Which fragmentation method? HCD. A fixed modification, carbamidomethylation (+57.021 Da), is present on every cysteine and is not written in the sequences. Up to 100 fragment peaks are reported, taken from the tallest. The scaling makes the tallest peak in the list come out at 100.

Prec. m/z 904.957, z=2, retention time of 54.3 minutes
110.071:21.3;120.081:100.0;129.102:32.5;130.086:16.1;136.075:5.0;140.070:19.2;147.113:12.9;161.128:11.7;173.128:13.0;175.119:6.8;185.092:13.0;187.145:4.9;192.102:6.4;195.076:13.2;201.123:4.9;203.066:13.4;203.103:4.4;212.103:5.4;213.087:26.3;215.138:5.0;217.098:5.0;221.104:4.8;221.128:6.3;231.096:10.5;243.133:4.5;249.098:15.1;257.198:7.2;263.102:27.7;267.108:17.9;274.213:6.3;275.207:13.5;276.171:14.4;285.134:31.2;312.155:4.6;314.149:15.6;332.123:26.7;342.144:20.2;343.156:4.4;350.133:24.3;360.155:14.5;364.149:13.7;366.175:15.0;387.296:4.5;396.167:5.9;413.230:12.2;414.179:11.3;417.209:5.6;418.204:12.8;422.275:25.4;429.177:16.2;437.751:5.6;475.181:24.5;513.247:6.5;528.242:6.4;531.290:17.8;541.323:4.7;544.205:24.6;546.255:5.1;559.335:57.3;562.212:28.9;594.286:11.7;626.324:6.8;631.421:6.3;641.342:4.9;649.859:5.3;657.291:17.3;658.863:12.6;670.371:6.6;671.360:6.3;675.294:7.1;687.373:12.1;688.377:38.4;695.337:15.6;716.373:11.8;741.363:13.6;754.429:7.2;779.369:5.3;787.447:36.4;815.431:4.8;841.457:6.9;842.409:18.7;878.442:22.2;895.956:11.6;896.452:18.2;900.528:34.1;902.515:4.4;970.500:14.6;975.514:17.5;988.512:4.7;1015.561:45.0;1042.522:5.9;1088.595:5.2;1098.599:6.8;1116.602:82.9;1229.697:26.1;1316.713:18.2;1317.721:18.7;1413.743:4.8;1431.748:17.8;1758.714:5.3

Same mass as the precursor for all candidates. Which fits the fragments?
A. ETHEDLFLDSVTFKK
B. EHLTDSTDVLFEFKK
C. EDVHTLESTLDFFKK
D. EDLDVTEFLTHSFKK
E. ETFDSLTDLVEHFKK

E fits best.

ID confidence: confident, 99%
Peaks accounted for: 120.08 immonium F, 1116.60 y9, 559.34 y4, 1015.56 y8, 688.38 y5, 787.45 y6, 900.53 y7, 129.10 y1-H2O, 285.13 internal HF, 562.21 b5-H2O, 263.10 internal FD, 332.12 internal FDS-H2O, 213.09 b2-H2O, 1229.70 y10, 422.28 y3, 475.18 b4-H2O, 350.13 internal FDS, 110.07 immonium H, 1317.72 y11 iso1, 896.45 precursor-H2O++ iso1, 1316.71 y11, 267.11 internal EH, 1431.75 y12, 130.09 y1-NH3, 249.10 internal EH-H2O, 366.18 internal VEH, 360.16 b3-H2O, 276.17 internal FK, 364.15 internal TFD, 275.21 y2, 203.07 internal DS, 173.13 internal SL-CO, 147.11 y1, 658.86 y11++, 413.23 internal HFK, 716.37 y12++, 895.96 precursor-H2O++, 414.18 internal EHF, 231.10 b2, 257.20 y2-H2O, 675.29 b6-H2O, 1098.60 y9-H2O, 670.37 y5-H2O, 513.25 internal VEHF, 396.17 internal EHF-H2O, 649.86 y11-H2O++, 215.14 internal LT, 187.15 internal LT-CO, 201.12 internal SL, 1413.74 y12-H2O, 541.32 y4-H2O, 203.10 a2